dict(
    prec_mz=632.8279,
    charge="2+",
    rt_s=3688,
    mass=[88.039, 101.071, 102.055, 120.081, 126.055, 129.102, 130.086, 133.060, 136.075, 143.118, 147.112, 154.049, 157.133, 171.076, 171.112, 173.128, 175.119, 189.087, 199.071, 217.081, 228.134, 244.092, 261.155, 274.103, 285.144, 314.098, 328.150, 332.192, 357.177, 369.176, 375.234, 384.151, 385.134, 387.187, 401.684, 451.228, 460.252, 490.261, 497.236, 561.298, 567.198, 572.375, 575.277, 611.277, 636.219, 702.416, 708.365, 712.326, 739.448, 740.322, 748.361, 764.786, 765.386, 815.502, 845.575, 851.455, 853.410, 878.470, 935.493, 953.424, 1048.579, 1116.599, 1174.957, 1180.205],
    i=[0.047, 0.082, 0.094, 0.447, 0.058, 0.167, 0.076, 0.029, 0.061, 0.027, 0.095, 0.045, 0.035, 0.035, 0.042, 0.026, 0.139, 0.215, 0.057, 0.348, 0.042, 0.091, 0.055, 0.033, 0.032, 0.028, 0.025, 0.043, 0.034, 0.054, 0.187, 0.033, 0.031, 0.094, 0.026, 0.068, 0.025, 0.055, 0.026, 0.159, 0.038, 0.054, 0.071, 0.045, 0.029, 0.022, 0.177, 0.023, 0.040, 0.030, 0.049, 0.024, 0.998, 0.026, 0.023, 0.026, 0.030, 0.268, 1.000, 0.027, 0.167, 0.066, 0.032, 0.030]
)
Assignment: SELGLGFADSLR [99%]
Error: -3.7 ppm; Intensity explained: 72%; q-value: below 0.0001; Protein match: TIR domain-containing protein (A0A5K4F3K7); Protein's organism: Schistosoma mansoni; Precursor neutral mass: 1263.641 Da
Peak identities: y9+ at 935.493, y7+ at 765.386, Imm-F at 120.081, b2+ at 217.081, y8+ at 878.470, a2+ at 189.087, y3+ at 375.234, y6+ at 708.365, y10+ at 1048.579, y5+ at 561.298, y1+ at 175.119, b4+ at 387.187, Imm-E at 102.055, b2-H2O+ at 199.071, y4+ at 490.261, b4-H2O+ at 369.176, y7-NH3+ at 748.361, Imm-D at 88.039, internal-GLG at 228.134, internal-LG at 171.112, internal-ADS at 274.103, internal-LG-CO at 143.118

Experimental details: Material from Schistosoma mansoni was analysed. Experimental condition: material: esophageal fragment of adult worm; time: adult, 45 days after mouse infection. Protease for the digest: trypsin. The mass spectrometer used for acquisition was Q Exactive HF.